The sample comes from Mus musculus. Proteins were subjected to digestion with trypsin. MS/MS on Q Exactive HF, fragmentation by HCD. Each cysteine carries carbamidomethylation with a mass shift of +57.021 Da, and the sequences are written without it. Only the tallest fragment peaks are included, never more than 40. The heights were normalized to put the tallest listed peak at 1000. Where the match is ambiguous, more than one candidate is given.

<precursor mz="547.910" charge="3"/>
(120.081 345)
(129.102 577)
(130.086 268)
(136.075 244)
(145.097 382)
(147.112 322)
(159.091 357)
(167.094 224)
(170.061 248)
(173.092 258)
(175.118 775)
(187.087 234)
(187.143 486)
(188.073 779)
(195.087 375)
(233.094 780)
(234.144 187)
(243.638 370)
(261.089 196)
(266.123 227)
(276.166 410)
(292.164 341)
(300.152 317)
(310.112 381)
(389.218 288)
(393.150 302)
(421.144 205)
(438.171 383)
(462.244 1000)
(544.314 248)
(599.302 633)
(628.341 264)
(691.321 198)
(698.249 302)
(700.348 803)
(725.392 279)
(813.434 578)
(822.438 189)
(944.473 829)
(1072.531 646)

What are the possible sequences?
MEDGHQMLTHWTR [99%]

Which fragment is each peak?
159.091 imm. W, 167.094 internal-GH-CO, 175.118 y_1, 195.087 internal-GH, 233.094 a_2, 261.089 b_2, 266.123 internal-HQ, 276.166 y_2, 300.152 y_4(2+), 310.112 internal-DGH, 438.171 internal-DGHQ, 462.244 y_3, 599.302 y_4, 691.321 y_11(2+), 698.249 b_6, 700.348 y_5, 813.434 y_6, 944.473 y_7, 1072.531 y_8

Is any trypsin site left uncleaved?
It has none.

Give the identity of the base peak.
Peak at m/z 462.244, assigned y_3: the last 3 residues (WTR), charge 1+.

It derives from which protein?
Transformation/transcription domain-associated protein (Trrap, Q80YV3), residues 635 to 647.

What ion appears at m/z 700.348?
m/z 700.348 is y_5: the last 5 residues (THWTR), charge 1+.